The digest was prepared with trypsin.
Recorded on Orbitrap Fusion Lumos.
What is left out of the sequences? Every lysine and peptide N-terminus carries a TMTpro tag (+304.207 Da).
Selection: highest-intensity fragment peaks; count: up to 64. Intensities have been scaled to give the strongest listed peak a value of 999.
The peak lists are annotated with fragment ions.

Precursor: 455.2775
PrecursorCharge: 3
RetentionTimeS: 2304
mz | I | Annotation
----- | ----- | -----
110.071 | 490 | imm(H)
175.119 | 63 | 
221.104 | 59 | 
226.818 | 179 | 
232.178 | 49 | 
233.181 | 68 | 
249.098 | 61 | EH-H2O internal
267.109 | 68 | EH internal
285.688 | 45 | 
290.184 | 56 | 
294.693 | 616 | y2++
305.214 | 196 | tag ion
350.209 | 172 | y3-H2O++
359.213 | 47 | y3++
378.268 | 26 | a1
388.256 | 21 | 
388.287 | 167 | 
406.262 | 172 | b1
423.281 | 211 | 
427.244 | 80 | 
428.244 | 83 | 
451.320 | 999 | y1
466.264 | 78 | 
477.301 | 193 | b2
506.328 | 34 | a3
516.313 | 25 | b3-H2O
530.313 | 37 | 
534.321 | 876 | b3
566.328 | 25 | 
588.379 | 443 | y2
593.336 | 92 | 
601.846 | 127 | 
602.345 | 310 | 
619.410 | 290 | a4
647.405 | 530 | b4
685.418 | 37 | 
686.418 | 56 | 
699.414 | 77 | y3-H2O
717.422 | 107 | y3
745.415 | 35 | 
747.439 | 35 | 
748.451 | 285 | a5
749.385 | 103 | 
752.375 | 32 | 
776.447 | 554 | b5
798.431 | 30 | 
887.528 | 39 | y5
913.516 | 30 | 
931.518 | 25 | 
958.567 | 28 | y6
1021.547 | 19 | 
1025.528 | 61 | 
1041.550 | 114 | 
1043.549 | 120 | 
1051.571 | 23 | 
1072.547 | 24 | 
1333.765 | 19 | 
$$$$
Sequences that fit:
  TAGLEHK: near certain
Mods: only the fixed ones
Elemental formula: C48[13C]14H104N12[15N]4O17
Calculated monoisotopic mass: 1362.8116 Da
Matched intensity: 72%
Bonds covered: 6 of 6
Measured neutral mass: 1362.811 Da
Stretches of unproven order: none